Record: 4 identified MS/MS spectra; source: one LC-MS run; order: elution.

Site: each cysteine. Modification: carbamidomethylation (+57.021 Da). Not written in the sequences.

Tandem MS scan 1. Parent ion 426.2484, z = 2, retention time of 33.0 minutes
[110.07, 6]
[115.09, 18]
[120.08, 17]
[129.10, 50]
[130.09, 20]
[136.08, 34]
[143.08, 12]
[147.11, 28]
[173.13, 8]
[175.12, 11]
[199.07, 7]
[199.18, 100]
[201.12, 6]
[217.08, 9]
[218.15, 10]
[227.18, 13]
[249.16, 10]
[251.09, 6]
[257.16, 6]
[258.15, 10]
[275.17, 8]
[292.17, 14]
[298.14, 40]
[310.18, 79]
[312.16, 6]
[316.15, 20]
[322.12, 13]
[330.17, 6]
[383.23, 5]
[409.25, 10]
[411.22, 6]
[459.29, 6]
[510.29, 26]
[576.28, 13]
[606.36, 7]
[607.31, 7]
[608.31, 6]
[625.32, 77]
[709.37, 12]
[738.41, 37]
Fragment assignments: 147.11: y(1), 310.18: y(2), 409.25: y(3), 510.29: y(4), 625.32: y(5), 738.41: y(6), 227.18: b(2), 129.10: y(1)-H2O, 130.09: y(1)-NH3, 292.17: y(2)-H2O, 607.31: y(5)-H2O, 199.18: a(2), 173.13: internal TV-CO, 199.07: internal DT-H2O, 201.12: internal TV, 217.08: internal DT, 298.14: internal DTV-H2O, 312.16: internal LDT-H2O, 316.15: internal DTV, 330.17: internal LDT, 136.08: Y immonium
Assignment: LLDTVYK (0.99)
Modifications: none
Calculated monoisotopic mass: 850.4800 Da
Species: Homo sapiens
Order not shown by the fragments: none

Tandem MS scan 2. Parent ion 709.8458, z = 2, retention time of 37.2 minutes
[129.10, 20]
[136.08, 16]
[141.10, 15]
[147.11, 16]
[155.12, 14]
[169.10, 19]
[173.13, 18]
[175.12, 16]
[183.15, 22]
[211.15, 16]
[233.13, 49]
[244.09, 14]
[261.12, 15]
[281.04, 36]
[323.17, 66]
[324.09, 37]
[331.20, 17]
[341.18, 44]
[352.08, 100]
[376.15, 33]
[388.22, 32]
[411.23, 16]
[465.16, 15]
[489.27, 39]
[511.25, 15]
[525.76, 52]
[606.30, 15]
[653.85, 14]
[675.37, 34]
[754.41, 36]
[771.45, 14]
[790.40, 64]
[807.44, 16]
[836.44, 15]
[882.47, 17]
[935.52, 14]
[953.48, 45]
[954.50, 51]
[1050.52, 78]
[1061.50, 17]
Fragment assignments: 147.11: y(1), 331.20: y(3), 388.22: y(4), 489.27: y(5), 675.37: y(7), 790.40: y(8), 1050.52: y(10), 525.76: y(10)^2, 129.10: y(1)-H2O, 376.15: internal PYD, 136.08: Y immonium
Assignment: (pyro)-QGSIPYDSVTGPSK (0.99)
Modifications: cyclisation to pyroglutamate on the N-terminus
Calculated monoisotopic mass: 1417.6725 Da
Species: Homo sapiens
Order not shown by the fragments: Q1-I4, P5-Y6, S8-V9, P12-S13

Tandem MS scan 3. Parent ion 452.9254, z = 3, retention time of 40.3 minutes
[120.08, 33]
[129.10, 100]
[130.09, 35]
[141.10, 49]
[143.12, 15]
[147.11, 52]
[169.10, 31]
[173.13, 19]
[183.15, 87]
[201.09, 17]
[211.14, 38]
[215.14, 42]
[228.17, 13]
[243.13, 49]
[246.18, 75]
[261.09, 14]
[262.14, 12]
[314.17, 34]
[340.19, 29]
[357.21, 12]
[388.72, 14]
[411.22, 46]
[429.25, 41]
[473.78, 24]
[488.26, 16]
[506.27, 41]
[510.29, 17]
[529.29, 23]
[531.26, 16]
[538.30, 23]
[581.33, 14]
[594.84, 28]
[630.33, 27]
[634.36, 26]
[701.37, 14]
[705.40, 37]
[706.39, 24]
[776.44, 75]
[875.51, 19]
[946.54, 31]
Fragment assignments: 147.11: y(1), 246.18: y(2), 506.27: y(4), 634.36: y(5), 705.40: y(6), 776.44: y(7), 388.72: y(7)^2, 875.51: y(8), 946.54: y(9), 473.78: y(9)^2, 538.30: y(10)^2, 594.84: y(11)^2, 429.25: y(12)^3, 169.10: b(2), 411.22: b(4), 581.33: b(6), 129.10: y(1)-H2O, 130.09: y(1)-NH3, 228.17: y(2)-H2O, 357.21: y(3)-H2O, 488.26: y(4)-H2O, 529.29: y(10)-H2O^2, 141.10: a(2), 183.15: internal PL-CO, 201.09: internal EA, 211.14: internal PL, 215.14: internal LE-CO, 243.13: internal LE, 261.09: internal ME, 314.17: internal LEA, 340.19: internal PLE, 510.29: internal PLEAV
Assignment: APLEAVAAKMEVK (0.99)
Modifications: none
Calculated monoisotopic mass: 1355.7483 Da
Species: Homo sapiens
Order not shown by the fragments: M10-E11

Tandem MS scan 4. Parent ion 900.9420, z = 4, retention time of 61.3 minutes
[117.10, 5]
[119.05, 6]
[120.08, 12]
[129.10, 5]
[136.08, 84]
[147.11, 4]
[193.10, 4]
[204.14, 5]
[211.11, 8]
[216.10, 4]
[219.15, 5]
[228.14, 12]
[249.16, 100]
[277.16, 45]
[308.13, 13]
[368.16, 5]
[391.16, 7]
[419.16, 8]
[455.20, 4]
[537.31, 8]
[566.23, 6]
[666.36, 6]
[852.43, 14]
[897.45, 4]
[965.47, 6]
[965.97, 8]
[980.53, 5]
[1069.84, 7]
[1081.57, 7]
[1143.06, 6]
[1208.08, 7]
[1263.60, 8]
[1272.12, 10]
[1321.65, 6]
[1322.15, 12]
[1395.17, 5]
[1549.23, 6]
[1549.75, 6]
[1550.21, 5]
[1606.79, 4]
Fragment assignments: 147.11: y(1), 537.31: y(4), 666.36: y(5), 852.43: y(6), 980.53: y(7), 1081.57: y(8), 1606.79: y(12), 965.47: y(14)^2, 1143.06: y(17)^2, 1272.12: y(19)^2, 1321.65: y(20)^2, 1395.17: y(21)^2, 277.16: b(2), 129.10: y(1)-H2O, 1263.60: y(19)-NH3^2, 249.16: a(2), 216.10: internal QS, 228.14: internal VQ, 308.13: internal SGY, 368.16: internal GYF, 455.20: internal SGYF, 120.08: F immonium, 136.08: Y immonium, 965.97: y(14)^2 M+1, 1322.15: y(20)^2 M+1
Assignment: YIVQSGYFVEENLQHWSYFQTKWENYLK via the M+1 peak (0.90)
Modifications: none
Calculated monoisotopic mass: 3598.7198 Da
Species: Homo sapiens
Order not shown by the fragments: Y1-I2, V3-Y7, N12-Q14, H15-W16, S17-Q20, N25-L27

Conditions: The biological source of the sample is Homo sapiens. The sample was digested using trypsin. Peptides were fragmented with HCD.